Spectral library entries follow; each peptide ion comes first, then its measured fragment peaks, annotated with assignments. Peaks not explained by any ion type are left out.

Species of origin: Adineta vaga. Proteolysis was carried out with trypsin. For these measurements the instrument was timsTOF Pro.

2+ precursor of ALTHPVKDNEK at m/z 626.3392
239.113, 28 [internal TH]
244.093, 27 [internal NE]
390.202, 83 [y3]
395.239, 133 [a4]
405.228, 119 [b4-H2O]
423.236, 216 [b4]
474.745, 32 [y8-H2O 2+]
483.754, 125 [y8 2+]
505.221, 76 [y4]
534.270, 26 [y9 2+]
534.776, 26 [y9 2+ isotope]
544.283, 26 [b10-H2O 2+]
553.285, 40 [b10 2+]
554.289, 59 [internal PVKDN]
590.821, 94 [y10 2+]
591.365, 84 [a6]
601.352, 35 [b6-H2O]
615.322, 28 [y5-H2O]
617.334, 118 [precursor-H2O 2+]
619.350, 61 [b6]
633.323, 66 [y5]
732.384, 162 [y6]
811.430, 64 [y7-H2O]
812.423, 150 [y7-NH3]
829.440, 999 [y7]
862.468, 39 [b8]
948.485, 67 [y8-H2O]
966.501, 150 [y8]
976.522, 52 [b9]
1067.546, 52 [y9]
1068.546, 57 [y9 isotope]
1105.571, 50 [b10]
1106.566, 52 [b10 isotope]
Probability: 0.99

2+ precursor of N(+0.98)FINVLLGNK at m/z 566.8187
235.109, 438 [a2]
261.156, 92 [y2]
263.104, 74 [b2]
318.177, 50 [y3]
327.203, 226 [internal INV]
375.206, 28 [internal FIN]
398.241, 28 [internal LLGN]
427.267, 26 [y8-NH3 2+]
431.262, 269 [y4]
440.287, 135 [internal INVL]
473.205, 40 [b4-NH3]
509.304, 25 [y9 2+]
527.327, 32 [y5-NH3]
544.347, 369 [y5]
572.276, 42 [b5-NH3]
589.297, 81 [b5]
643.416, 385 [y6]
740.427, 56 [y7-NH3]
757.459, 999 [y7]
853.519, 34 [y8-NH3]
870.544, 558 [y8]
Probability: 0.98